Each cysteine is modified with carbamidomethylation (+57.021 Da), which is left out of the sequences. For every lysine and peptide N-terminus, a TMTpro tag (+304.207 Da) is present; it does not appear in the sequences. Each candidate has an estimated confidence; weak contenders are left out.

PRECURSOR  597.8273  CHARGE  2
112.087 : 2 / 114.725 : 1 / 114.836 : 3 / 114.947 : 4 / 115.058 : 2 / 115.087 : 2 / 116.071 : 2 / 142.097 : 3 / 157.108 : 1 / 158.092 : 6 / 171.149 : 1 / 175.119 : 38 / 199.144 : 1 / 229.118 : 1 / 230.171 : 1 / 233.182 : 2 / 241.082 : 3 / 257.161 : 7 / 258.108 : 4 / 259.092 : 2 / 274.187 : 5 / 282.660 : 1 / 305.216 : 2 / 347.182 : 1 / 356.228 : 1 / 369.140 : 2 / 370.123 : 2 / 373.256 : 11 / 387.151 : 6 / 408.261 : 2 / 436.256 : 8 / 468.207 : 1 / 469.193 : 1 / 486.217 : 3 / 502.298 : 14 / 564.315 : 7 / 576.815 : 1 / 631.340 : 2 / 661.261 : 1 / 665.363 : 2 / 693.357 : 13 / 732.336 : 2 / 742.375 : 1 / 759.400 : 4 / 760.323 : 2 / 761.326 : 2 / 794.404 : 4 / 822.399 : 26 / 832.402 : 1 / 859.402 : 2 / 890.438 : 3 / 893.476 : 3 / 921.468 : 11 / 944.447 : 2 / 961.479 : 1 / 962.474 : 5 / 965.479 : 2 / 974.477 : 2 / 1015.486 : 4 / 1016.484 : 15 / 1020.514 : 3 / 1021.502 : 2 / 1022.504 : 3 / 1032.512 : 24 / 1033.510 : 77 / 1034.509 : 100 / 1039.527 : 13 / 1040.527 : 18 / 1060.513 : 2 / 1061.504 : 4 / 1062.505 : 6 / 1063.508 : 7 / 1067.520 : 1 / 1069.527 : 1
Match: MQEEVVR
Confidence: firm
Other contenders: none found
Modified residues: only the fixed ones; Elemental formula: C44[13C]7H88N12[15N]2O16S; Theoretical neutral mass: 1193.6399 Da; Mass error: +0.1 ppm; Cleavages seen: 6 of 6; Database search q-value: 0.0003; Protein match: Plectin (PLEC, Q15149); Neutral mass: 1193.640 Da
Identified fragments: y1 (175.119), y2 (274.187), y3 (373.256), y4 (502.298), y5 (631.340), y6 (759.400), b1 (436.256), b2 (564.315), b3 (693.357), b4 (822.399), b5 (921.468), y1-H2O (157.108), y1-NH3 (158.092), y2-NH3 (257.161), y3-NH3 (356.228), y6-NH3 (742.375), a1 (408.261), a3 (665.363), a4 (794.404), a5 (893.476), internal QEE-H2O (369.140), internal QEE (387.151), internal QEEV (486.217), imm R-NH3 (112.087), intact tag (305.216)

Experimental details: Biological source: Homo sapiens. Sample details: material: cells. Proteins were subjected to digestion with trypsin. Fragmentation method: HCD.